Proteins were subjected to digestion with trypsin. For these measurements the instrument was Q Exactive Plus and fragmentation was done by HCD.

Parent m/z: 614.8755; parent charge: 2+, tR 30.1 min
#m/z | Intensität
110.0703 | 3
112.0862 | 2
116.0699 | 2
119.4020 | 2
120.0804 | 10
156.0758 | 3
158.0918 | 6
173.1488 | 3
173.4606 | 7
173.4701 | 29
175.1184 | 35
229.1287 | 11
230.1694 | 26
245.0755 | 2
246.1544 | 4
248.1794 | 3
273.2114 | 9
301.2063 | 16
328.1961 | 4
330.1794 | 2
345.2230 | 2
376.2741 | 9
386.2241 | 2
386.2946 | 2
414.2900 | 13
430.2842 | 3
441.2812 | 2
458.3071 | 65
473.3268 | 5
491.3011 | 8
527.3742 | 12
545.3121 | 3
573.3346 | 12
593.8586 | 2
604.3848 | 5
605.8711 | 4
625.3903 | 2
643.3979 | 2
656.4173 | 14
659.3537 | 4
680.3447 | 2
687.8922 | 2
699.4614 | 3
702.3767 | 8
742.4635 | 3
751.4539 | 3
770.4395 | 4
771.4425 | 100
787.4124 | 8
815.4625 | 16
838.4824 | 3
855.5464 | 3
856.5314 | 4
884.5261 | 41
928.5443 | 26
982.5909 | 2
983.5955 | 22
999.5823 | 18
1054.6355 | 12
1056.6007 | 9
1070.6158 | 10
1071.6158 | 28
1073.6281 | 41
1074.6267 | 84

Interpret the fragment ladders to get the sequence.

The precursor, m/z 614.8755 with charge state 2+, has neutral mass 1227.736 Da.

y series read C-terminus first; origin at water plus a proton (19.018):
y1 175.1184: +156.1006 = R
y2 246.1544: +71.0360 = A
y3 345.2230: +99.0686 = V
y4 458.3071: +113.0841 = L/I
y5 573.3346: +115.0275 = D
y6 702.3767: +129.0421 = E
y7 815.4625: +113.0858 = L/I
y8 928.5443: +113.0818 = L/I
Last y ion to whole peptide (MH+): 300.20 = A with the terminal +229.16

The b series goes from the N-terminus, and its starting value is a proton (1.007):
b1 301.2063: +300.1990 = A with the terminal +229.16
b2 414.2900: +113.0837 = L/I
b3 527.3742: +113.0842 = L/I
b4 656.4173: +129.0431 = E
b5 771.4425: +115.0252 = D
b6 884.5261: +113.0836 = L/I
b7 983.5955: +99.0694 = V
b8 1054.6355: +71.0400 = A
From the end of the b ladder to the whole peptide (MH+, less water): 156.10 = R

The peptide matched here is [+229.1629]-ALLEDLVAR; its mass is calculated as 1227.739 Da. Caveat: nothing in these steps tells L from I.

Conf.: secure
Annotation: 112.0862 (immonium R-NH3); 158.0918 (y1-NH3); 175.1184 (y1); 229.1287 (y2-NH3); 230.1694 (cleaved tag); 245.0755 (internal ED); 246.1544 (y2); 273.2114 (a1); 301.2063 (b1); 328.1961 (y3-NH3); 345.2230 (y3); 386.2946 (a2); 414.2900 (b2); 441.2812 (y4-NH3); 458.3071 (y4); 527.3742 (b3); 573.3346 (y5); 605.8711 (prec-H2O++); 656.4173 (b4); 702.3767 (y6); 771.4425 (b5); 815.4625 (y7); 856.5314 (a6); 884.5261 (b6); 928.5443 (y8); 983.5955 (b7); 1054.6355 (b8)